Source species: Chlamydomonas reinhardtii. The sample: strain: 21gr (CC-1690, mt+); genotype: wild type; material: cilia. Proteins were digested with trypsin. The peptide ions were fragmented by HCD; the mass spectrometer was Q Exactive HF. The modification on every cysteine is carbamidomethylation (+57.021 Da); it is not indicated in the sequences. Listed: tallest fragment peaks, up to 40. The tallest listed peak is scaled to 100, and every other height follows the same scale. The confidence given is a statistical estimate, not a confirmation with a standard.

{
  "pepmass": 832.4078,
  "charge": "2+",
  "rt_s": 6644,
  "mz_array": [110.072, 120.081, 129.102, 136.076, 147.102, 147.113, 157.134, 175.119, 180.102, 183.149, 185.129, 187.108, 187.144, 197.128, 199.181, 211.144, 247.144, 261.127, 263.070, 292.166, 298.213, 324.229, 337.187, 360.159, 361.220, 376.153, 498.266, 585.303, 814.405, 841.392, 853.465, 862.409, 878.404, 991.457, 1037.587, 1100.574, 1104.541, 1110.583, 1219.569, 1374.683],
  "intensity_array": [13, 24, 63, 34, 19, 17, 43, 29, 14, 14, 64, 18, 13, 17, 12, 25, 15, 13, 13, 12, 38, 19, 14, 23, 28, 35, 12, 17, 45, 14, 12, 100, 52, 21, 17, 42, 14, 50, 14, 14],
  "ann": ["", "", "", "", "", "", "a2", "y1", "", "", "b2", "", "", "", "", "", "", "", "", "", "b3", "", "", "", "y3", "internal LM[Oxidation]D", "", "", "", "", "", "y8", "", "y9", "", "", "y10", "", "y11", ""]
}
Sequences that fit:
#1 AILM[Oxidation]DLEPGTMDSVR	99%
Modified residues: oxidation on M4
Elemental formula: C69H118N18O25S2
Backbone bonds with an ion: 8 of 14
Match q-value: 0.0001
Measured neutral mass: 1662.801 Da
Order not shown by the fragments: A1-I2, P8-D12, S13-V14